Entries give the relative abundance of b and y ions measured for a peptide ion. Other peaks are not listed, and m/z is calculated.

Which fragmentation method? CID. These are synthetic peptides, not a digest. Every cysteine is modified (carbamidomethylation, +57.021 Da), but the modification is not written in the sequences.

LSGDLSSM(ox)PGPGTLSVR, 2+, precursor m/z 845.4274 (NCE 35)
258.14 ... 1 = b3+, 274.19 ... 8 = y2+, 361.22 ... 36 = y3+, 373.17 ... 33 = b4+, 393.73 ... 1 = y8++, 442.25 ... 22 = y9++, 474.30 ... 35 = y4+, 486.26 ... 27 = b5+, 515.77 ... 3 = y10++, 559.29 ... 3 = y11++,
573.29 ... 19 = b6+, 575.35 ... 20 = y5+, 602.80 ... 6 = y12++, 632.37 ... 11 = y6+, 659.35 ... 61 = y13++, 660.32 ... 20 = b7+, 716.86 ... 10 = y14++, 729.43 ... 104 = y7+, 745.37 ... 67 = y15++, 786.45 ... 34 = y8+,
807.36 ... 230 = b8+, 883.50 ... 999 = y9+, 904.41 ... 4 = b9+, 961.43 ... 28 = b10+, 1030.54 ... 101 = y10+, 1058.48 ... 2 = b11+, 1115.50 ... 8 = b12+, 1117.57 ... 132 = y11+, 1204.60 ... 137 = y12+, 1216.55 ... 18 = b13+,
1317.68 ... 22 = y13+, 1329.64 ... 23 = b14+, 1416.67 ... 8 = b15+, 1432.71 ... 1 = y14+, 1489.73 ... 5 = y15+, 1515.74 ... 19 = b16+, 1576.76 ... 1 = y16+

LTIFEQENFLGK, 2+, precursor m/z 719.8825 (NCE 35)
204.13 ... 45 = y2+, 215.14 ... 31 = b2+, 317.22 ... 218 = y3+, 328.22 ... 30 = b3+, 418.22 ... 3 = y7++, 464.29 ... 210 = y4+, 475.29 ... 83 = b4+, 482.74 ... 9 = y8++, 556.27 ... 76 = y9++, 578.33 ... 314 = y5+,
604.33 ... 174 = b5+, 612.82 ... 643 = y10++, 663.34 ... 70 = y11++, 707.37 ... 339 = y6+, 732.39 ... 44 = b6+, 835.43 ... 514 = y7+, 861.44 ... 101 = b7+, 964.47 ... 717 = y8+, 975.48 ... 99 = b8+, 1111.54 ... 999 = y9+,
1122.55 ... 152 = b9+, 1224.63 ... 272 = y10+, 1235.63 ... 298 = b10+, 1292.65 ... 59 = b11+, 1325.67 ... 15 = y11+

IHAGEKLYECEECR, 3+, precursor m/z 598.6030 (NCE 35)
175.12 ... 2 = y1+, 190.11 ... 4 = b4++, 232.60 ... 1 = y3++, 251.15 ... 141 = b2+, 254.63 ... 1 = b5++, 297.12 ... 1 = y4++, 322.19 ... 39 = b3+, 335.15 ... 48 = y2+, 375.22 ... 3 = b7++, 377.14 ... 6 = y5++,
379.21 ... 3 = b4+, 441.66 ... 3 = y6++, 456.75 ... 9 = b8++, 464.19 ... 23 = y3+, 508.25 ... 12 = b5+, 521.27 ... 18 = b9++, 523.19 ... 15 = y7++, 593.23 ... 10 = y4+, 601.29 ... 1 = b10++, 636.35 ... 9 = b6+,
643.78 ... 21 = y9++, 665.81 ... 9 = b11++, 708.30 ... 9 = y10++, 730.33 ... 37 = b12++, 736.81 ... 187 = y11++, 749.43 ... 7 = b7+, 753.27 ... 57 = y5+, 772.33 ... 999 = y12++, 810.35 ... 6 = b13++, 840.86 ... 23 = y13++,
882.31 ... 37 = y6+, 912.49 ... 5 = b8+, 1041.54 ... 4 = b9+, 1045.37 ... 37 = y7+, 1158.46 ... 16 = y8+, 1201.57 ... 1 = b10+, 1286.55 ... 1 = y9+, 1330.61 ... 1 = b11+, 1472.61 ... 1 = y11+, 1543.65 ... 1 = y12+

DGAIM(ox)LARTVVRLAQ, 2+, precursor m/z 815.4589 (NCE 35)
244.09 ... 9 = b3+, 331.20 ... 4 = y3+, 357.18 ... 7 = b4+, 393.75 ... 1 = y7++, 471.80 ... 10 = y8++, 473.24 ... 4 = b9++, 487.30 ... 26 = y4+, 504.21 ... 5 = b5+, 522.78 ... 15 = b10++, 563.86 ... 24 = y10++,
572.31 ... 14 = b11++, 586.37 ... 16 = y5+, 617.30 ... 8 = b6+, 637.37 ... 8 = y11++, 650.36 ... 49 = b12++, 685.44 ... 47 = y6+, 688.33 ... 16 = b7+, 693.92 ... 31 = y12++, 706.91 ... 25 = b13++, 729.43 ... 12 = y13++,
742.42 ... 171 = b14++, 757.95 ... 999 = y14++, 786.48 ... 65 = y7+, 844.43 ... 16 = b8+, 942.58 ... 22 = y8+, 945.48 ... 8 = b9+, 1013.62 ... 8 = y9+, 1044.55 ... 25 = b10+, 1126.71 ... 9 = y10+, 1143.62 ... 19 = b11+,
1273.74 ... 1 = y11+, 1299.72 ... 1 = b12+, 1386.82 ... 6 = y12+, 1457.86 ... 1 = y13+, 1483.84 ... 19 = b14+

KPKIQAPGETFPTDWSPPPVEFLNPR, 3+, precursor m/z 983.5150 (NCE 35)
298.20 ... 2 = b5++, 354.25 ... 7 = b3+, 382.24 ... 4 = b7++, 386.21 ... 18 = y3+, 388.21 ... 7 = y6++, 467.33 ... 8 = b4+, 475.28 ... 7 = b9++, 486.27 ... 47 = y8++, 499.30 ... 19 = y4+, 534.80 ... 197 = y9++,
583.32 ... 413 = y10++, 595.39 ... 18 = b5+, 599.33 ... 34 = b11++, 626.84 ... 45 = y11++, 646.37 ... 79 = y5+, 666.43 ... 54 = b6+, 698.39 ... 26 = b13++, 755.90 ... 212 = b14++, 763.48 ... 8 = b7+, 775.41 ... 67 = y6+,
777.39 ... 17 = y13++, 820.50 ... 13 = b8+, 827.91 ... 22 = y14++, 848.94 ... 336 = b15++, 874.48 ... 88 = y7+, 876.44 ... 170 = y15++, 892.45 ... 999 = b16++, 940.98 ... 145 = b17++, 949.55 ... 76 = b9+, 949.98 ... 76 = y16++,
971.53 ... 164 = y8+, 989.51 ... 1 = b18++, 1000.50 ... 9 = y17++, 1050.59 ... 37 = b10+, 1065.02 ... 13 = y18++, 1068.58 ... 211 = y9+, 1087.57 ... 53 = b20++, 1093.53 ... 10 = y19++, 1142.06 ... 74 = y20++, 1152.09 ... 37 = b21++,
1165.64 ... 786 = y10+, 1177.58 ... 17 = y21++, 1197.66 ... 156 = b11+, 1225.62 ... 23 = b22++, 1241.61 ... 9 = y22++, 1252.67 ... 302 = y11+, 1282.17 ... 25 = b23++, 1294.72 ... 10 = b12+, 1339.19 ... 147 = b24++, 1362.20 ... 30 = y24++,
1387.71 ... 11 = b25++, 1395.76 ... 11 = b13+, 1410.72 ... 5 = y25++, 1438.75 ... 104 = y12+, 1510.79 ... 25 = b14+, 1553.77 ... 23 = y13+, 1654.82 ... 10 = y14+, 1696.87 ... 20 = b15+, 1751.88 ... 23 = y15+, 1783.90 ... 177 = b16+,
1880.95 ... 2 = b17+, 1898.94 ... 2 = y16+, 1978.01 ... 1 = b18+, 1999.99 ... 1 = y17+

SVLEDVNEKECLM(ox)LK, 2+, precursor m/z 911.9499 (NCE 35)
260.20 ... 27 = y2+, 300.19 ... 30 = b3+, 407.23 ... 151 = y3+, 429.23 ... 58 = b4+, 469.25 ... 36 = y7++, 520.32 ... 122 = y4+, 544.26 ... 114 = b5+, 572.28 ... 14 = b10++, 590.79 ... 62 = y9++, 640.32 ... 151 = y10++,
643.33 ... 170 = b6+, 652.30 ... 69 = b11++, 680.35 ... 290 = y5+, 697.84 ... 363 = y11++, 708.84 ... 48 = b12++, 757.37 ... 60 = b7+, 762.36 ... 358 = y12++, 782.36 ... 163 = b13++, 809.39 ... 360 = y6+, 818.90 ... 999 = y13++,
838.90 ... 127 = b14++, 868.43 ... 452 = y14++, 886.42 ... 263 = b8+, 937.48 ... 339 = y7+, 1014.51 ... 58 = b9+, 1066.53 ... 218 = y8+, 1143.55 ... 189 = b10+, 1180.57 ... 533 = y9+, 1279.64 ... 311 = y10+, 1303.58 ... 119 = b11+,
1394.67 ... 209 = y11+, 1416.67 ... 198 = b12+, 1523.71 ... 141 = y12+, 1563.70 ... 112 = b13+, 1636.79 ... 17 = y13+, 1676.79 ... 111 = b14+

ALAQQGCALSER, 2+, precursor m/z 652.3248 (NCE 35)
185.13 ... 17 = b2+, 256.17 ... 64 = b3+, 304.16 ... 86 = y2+, 368.18 ... 11 = y6++, 384.22 ... 148 = b4+, 391.19 ... 749 = y3+, 396.69 ... 3 = y7++, 460.72 ... 55 = y8++, 504.28 ... 230 = y4+, 512.28 ... 248 = b5+,
524.75 ... 352 = y9++, 560.26 ... 910 = y10++, 569.30 ... 70 = b6+, 575.31 ... 175 = y5+, 616.81 ... 40 = y11++, 729.33 ... 76 = b7+, 735.35 ... 183 = y6+, 792.37 ... 999 = y7+, 800.37 ... 93 = b8+, 913.46 ... 426 = b9+,
920.43 ... 660 = y8+, 1000.49 ... 73 = b10+, 1048.48 ... 129 = y9+, 1119.52 ... 122 = y10+, 1129.53 ... 60 = b11+

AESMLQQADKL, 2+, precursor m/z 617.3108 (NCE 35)
201.09 ... 70 = b2+, 260.20 ... 88 = y2+, 288.12 ... 83 = b3+, 375.22 ... 73 = y3+, 408.23 ... 43 = y7++, 419.16 ... 38 = b4+, 446.26 ... 112 = y4+, 517.27 ... 240 = y9++, 532.24 ... 184 = b5+, 551.76 ... 999 = b10++,
574.32 ... 214 = y5+, 660.30 ... 235 = b6+, 702.38 ... 207 = y6+, 788.36 ... 98 = b7+, 815.46 ... 108 = y7+, 859.40 ... 183 = b8+, 946.50 ... 41 = y8+, 974.42 ... 268 = b9+, 1033.53 ... 218 = y9+, 1102.52 ... 124 = b10+

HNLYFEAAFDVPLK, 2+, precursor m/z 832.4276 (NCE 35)
252.11 ... 181 = b2+, 260.20 ... 33 = y2+, 357.25 ... 672 = y3+, 365.19 ... 177 = b3+, 395.23 ... 2 = y7++, 438.21 ... 67 = b7++, 456.32 ... 902 = y4+, 473.72 ... 15 = b8++, 495.27 ... 2 = y9++, 528.26 ... 241 = b4+,
547.26 ... 10 = b9++, 571.34 ... 119 = y5+, 604.77 ... 7 = b10++, 650.33 ... 16 = y11++, 654.31 ... 18 = b11++, 675.32 ... 195 = b5+, 702.83 ... 8 = b12++, 718.41 ... 234 = y6+, 759.37 ... 15 = b13++, 789.45 ... 258 = y7+,
804.37 ... 296 = b6+, 860.49 ... 390 = y8+, 875.40 ... 211 = b7+, 946.44 ... 262 = b8+, 989.53 ... 416 = y9+, 1093.51 ... 157 = b9+, 1136.60 ... 843 = y10+, 1208.54 ... 999 = b10+, 1299.66 ... 777 = y11+, 1307.61 ... 912 = b11+,
1404.66 ... 7 = b12+, 1412.75 ... 759 = y12+, 1517.74 ... 66 = b13+, 1526.79 ... 344 = y13+

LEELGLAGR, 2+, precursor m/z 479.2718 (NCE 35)
175.12 ... 64 = y1+, 232.14 ... 98 = y2+, 237.15 ... 25 = y5++, 243.13 ... 514 = b2+, 303.18 ... 206 = y3+, 358.21 ... 60 = y7++, 372.18 ... 279 = b3+, 416.26 ... 164 = y4+, 473.28 ... 999 = y5+, 485.26 ... 59 = b4+,
542.28 ... 76 = b5+, 586.37 ... 224 = y6+, 655.37 ... 99 = b6+, 715.41 ... 811 = y7+, 726.40 ... 63 = b7+, 783.42 ... 47 = b8+, 844.45 ... 43 = y8+

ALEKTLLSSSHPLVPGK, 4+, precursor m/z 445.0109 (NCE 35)
147.11 ... 19 = y1+, 151.10 ... 2 = y3++, 185.13 ... 123 = b2+, 204.13 ... 4 = y2+, 257.17 ... 4 = y5++, 272.16 ... 6 = b5++, 278.83 ... 10 = y8+++, 301.19 ... 38 = y3+, 305.70 ... 87 = y6++, 307.84 ... 9 = y9+++,
314.17 ... 21 = b3+, 328.70 ... 30 = b6++, 336.85 ... 124 = y10+++, 374.23 ... 129 = y7++, 374.55 ... 129 = y11+++, 385.24 ... 162 = b7++, 400.26 ... 34 = y4+, 417.75 ... 88 = y8++, 422.23 ... 35 = b12+++, 428.76 ... 121 = b8++,
442.27 ... 1 = b4+, 461.26 ... 152 = y9++, 472.28 ... 7 = b9++, 488.62 ... 72 = y14+++, 492.95 ... 12 = b14+++, 504.78 ... 999 = y10++, 513.34 ... 13 = y5+, 515.79 ... 14 = b10++, 525.30 ... 14 = b15+++, 543.31 ... 36 = b5+,
544.31 ... 28 = b16+++, 561.32 ... 196 = y11++, 569.33 ... 133 = y16+++, 584.32 ... 34 = b11++, 610.39 ... 102 = y6+, 617.86 ... 19 = y12++, 656.40 ... 175 = b6+, 668.39 ... 20 = y13++, 689.39 ... 10 = b13++, 732.43 ... 6 = y14++,
738.92 ... 12 = b14++, 747.45 ... 1 = y7+, 769.48 ... 38 = b7+, 796.95 ... 1 = y15++, 853.50 ... 1 = y16++, 856.51 ... 1 = b8+, 943.55 ... 1 = b9+, 1030.58 ... 1 = b10+